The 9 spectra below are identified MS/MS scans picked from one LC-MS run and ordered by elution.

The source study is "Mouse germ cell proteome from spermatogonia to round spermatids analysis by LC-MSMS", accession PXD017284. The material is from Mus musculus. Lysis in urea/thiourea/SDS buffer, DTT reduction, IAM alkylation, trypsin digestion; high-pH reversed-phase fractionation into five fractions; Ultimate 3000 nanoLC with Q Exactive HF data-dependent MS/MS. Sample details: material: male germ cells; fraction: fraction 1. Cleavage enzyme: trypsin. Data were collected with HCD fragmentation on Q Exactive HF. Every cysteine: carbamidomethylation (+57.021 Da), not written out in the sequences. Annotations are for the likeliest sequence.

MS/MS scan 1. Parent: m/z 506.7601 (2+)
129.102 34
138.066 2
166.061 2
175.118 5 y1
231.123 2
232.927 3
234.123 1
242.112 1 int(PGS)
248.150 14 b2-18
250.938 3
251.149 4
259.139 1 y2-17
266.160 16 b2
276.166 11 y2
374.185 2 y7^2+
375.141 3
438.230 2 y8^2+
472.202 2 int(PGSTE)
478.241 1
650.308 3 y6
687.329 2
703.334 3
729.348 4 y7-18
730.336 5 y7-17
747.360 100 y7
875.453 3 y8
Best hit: HKPGSTETR
Assignment confidence: 99%
Lower-ranked matches: none in contention
Precursor error: -4.1 ppm; Bond coverage: 5 of 8; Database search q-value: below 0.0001

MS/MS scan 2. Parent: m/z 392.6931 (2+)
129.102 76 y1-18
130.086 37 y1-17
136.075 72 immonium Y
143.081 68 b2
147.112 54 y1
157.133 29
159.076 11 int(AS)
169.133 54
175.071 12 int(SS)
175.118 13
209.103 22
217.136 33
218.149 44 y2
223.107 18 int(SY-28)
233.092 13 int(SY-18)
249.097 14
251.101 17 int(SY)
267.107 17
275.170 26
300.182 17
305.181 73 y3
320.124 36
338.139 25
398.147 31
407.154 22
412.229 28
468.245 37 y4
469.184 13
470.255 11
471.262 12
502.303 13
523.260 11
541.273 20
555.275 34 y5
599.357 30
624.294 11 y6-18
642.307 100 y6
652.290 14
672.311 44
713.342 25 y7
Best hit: AASSYSAK
Assignment confidence: 99%
Lower-ranked matches: none in contention
Precursor error: -5.9 ppm; Bond coverage: 7 of 7; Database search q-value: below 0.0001

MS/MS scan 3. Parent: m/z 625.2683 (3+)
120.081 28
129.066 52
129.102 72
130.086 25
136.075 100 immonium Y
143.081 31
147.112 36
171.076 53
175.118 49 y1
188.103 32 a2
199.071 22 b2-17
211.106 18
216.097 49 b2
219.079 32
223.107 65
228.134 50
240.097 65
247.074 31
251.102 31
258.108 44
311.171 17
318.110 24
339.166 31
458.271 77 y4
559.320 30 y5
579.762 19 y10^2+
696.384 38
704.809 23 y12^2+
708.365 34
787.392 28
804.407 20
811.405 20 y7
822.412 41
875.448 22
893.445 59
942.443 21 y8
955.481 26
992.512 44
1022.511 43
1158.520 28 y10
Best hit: NTSYSYSEMDHTPVSR
Assignment confidence: 99%
Lower-ranked matches: none in contention
Precursor error: -6.3 ppm; Bond coverage: 8 of 15; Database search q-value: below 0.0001
Probable second peptide in the scan: EQVANSAFVER [z=2] - 258.108: b2, 708.365: y6, 822.412: y7, 893.445: y8, 992.512: y9

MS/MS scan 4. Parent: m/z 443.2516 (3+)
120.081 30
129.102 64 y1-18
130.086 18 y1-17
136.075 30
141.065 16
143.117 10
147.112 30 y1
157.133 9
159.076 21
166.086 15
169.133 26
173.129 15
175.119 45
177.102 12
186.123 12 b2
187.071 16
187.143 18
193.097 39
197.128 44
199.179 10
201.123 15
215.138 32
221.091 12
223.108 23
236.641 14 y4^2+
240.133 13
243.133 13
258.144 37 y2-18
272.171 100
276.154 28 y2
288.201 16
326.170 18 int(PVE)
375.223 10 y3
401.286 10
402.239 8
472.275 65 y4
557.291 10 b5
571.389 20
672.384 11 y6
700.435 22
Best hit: GKIEEVSLPVEK
Assignment confidence: 99%
Lower-ranked matches: none in contention
Precursor error: -4.9 ppm; Bond coverage: 7 of 11; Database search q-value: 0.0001

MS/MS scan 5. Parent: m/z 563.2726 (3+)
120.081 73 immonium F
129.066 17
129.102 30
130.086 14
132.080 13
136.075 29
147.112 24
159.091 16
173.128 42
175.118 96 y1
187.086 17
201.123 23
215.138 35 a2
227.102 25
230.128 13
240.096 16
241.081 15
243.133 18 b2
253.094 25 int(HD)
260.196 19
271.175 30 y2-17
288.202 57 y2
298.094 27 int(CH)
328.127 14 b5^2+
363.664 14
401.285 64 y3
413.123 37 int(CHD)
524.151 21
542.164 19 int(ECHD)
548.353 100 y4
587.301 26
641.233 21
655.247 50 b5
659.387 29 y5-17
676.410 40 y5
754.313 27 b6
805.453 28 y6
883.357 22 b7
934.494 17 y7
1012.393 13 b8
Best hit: LECHDVEEQFILR
Assignment confidence: 99%
Lower-ranked matches: none in contention
Precursor error: -4.5 ppm; Bond coverage: 9 of 12; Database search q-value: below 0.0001

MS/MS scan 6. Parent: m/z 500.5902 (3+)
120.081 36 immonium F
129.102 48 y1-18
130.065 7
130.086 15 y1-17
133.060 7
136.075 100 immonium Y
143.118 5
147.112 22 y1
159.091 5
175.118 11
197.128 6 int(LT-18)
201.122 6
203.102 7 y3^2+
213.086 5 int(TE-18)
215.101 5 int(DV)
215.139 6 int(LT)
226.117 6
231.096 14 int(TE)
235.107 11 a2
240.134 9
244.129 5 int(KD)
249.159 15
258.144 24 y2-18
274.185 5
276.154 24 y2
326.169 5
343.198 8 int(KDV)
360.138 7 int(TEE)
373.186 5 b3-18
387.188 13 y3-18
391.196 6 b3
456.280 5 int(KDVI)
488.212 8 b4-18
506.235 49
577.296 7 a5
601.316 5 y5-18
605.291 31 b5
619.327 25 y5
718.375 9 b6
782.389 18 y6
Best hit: DFKDVIYLTEEK
Assignment confidence: 98%
Lower-ranked matches: none in contention
Precursor error: -4.5 ppm; Bond coverage: 7 of 11; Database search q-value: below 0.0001

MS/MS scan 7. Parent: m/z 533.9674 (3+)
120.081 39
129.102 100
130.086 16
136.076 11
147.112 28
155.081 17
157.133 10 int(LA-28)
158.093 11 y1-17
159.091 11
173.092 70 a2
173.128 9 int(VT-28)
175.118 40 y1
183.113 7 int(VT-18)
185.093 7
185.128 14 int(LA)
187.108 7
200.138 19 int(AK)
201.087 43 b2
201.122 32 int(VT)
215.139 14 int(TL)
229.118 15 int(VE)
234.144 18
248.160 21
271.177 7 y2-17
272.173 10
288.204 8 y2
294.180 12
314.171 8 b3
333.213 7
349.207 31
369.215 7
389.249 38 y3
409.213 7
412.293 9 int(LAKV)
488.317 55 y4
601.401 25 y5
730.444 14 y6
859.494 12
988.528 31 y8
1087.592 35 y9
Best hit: AELAKVEEEIVTLR
Assignment confidence: 99%
Lower-ranked matches: none in contention
Precursor error: -4.7 ppm; Bond coverage: 10 of 13; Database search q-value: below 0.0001

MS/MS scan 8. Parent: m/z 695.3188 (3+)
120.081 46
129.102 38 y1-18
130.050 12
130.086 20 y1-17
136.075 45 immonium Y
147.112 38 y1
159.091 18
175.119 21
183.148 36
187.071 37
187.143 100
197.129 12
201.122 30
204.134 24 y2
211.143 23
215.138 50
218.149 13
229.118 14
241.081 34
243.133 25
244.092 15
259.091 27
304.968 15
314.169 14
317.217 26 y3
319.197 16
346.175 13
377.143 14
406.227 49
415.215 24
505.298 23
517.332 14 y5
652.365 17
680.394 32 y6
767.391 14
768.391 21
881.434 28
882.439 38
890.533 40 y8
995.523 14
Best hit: MDGPGYGEEEEPLYTVLGK
Assignment confidence: 90%
Lower-ranked matches: none in contention
Precursor error: -5.3 ppm; Bond coverage: 6 of 18; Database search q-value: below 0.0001
Probable second peptide in the scan: TLEALEEGGGELNDFVSTAK [z=3] - 215.138: b2, 218.149: y2, 319.197: y3, 406.227: y4, 415.215: b4, 505.298: y5, 652.365: y6, 767.391: y7, 881.434: y8

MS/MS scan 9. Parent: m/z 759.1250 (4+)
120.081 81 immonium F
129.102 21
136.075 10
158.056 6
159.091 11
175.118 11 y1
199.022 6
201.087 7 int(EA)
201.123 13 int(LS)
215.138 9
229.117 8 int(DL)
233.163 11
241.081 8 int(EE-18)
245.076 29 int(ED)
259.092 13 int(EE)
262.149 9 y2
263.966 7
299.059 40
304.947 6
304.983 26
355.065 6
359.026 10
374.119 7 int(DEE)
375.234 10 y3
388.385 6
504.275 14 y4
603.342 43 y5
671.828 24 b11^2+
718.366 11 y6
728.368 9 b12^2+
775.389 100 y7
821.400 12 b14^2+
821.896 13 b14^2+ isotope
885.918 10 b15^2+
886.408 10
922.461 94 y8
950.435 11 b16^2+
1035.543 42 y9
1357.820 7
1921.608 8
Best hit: EREKLEDLEAELADEEVLFGDVELSR
Assignment confidence: 98%
Lower-ranked matches: none in contention
Precursor error: -3.9 ppm; Bond coverage: 14 of 25; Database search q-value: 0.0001